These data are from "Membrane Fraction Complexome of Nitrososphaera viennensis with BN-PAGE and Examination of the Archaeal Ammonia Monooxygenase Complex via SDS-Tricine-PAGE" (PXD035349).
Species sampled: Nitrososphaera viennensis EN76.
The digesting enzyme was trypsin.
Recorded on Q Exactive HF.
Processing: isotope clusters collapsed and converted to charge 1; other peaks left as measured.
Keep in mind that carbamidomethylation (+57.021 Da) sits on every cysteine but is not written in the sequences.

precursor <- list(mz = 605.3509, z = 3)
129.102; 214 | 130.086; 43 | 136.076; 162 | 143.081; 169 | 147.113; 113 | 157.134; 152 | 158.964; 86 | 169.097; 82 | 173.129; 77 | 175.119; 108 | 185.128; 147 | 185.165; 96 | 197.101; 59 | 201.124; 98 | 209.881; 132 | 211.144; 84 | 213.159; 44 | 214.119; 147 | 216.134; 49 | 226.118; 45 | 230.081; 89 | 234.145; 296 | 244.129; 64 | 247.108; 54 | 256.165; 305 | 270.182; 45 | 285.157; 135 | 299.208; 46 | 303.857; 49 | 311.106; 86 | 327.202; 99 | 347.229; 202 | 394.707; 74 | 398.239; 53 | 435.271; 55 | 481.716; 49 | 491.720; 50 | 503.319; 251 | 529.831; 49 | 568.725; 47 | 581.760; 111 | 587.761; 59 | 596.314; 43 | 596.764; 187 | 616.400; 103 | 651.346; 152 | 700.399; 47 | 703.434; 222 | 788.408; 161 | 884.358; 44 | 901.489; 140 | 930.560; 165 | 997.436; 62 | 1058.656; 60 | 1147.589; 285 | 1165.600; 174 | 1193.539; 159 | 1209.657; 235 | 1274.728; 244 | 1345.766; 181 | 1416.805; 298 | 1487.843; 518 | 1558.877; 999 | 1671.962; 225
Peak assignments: 147.113 y(1) | 234.145 y(2) | 347.229 y(3) | 503.319 y(5) | 616.400 y(6) | 703.434 y(7) | 930.560 y(9) | 1058.656 y(10) | 529.831 y(10)++ | 1274.728 y(12) | 1345.766 y(13) | 1416.805 y(14) | 1487.843 y(15) | 1558.877 y(16) | 1671.962 y(17) | 143.081 b(2) | 256.165 b(3) | 327.202 b(4) | 398.239 b(5) | 129.102 y(1)-H2O | 130.086 y(1)-NH3 | 216.134 y(2)-H2O | 700.399 y(14)-NH3++ | 299.208 a(4) | 157.134 internal AI-CO | 173.129 internal LS-CO | 185.128 internal AI | 185.165 internal VI-CO | 201.124 internal LS | 213.159 internal VI | 214.119 internal AAA | 244.129 internal DK | 270.182 internal IGV | 285.157 internal AAAA
Putative peptide: AAIAAAATDKNLSIGVISK, 0.99
Modifications: none | Theoretical neutral mass: 1813.0309 Da | Precursor mass error: -0.0 ppm | Share of listed intensity explained: 66% | Bonds covered: 14 of 18 | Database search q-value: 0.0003 | Source protein: succinate dehydrogenase (sdhA, A0A060HMQ1) | Taxon: Nitrososphaera viennensis | Neutral mass: 1813.031 Da | Residues the ladder does not order: T8-D9, N11-L12, G15-V16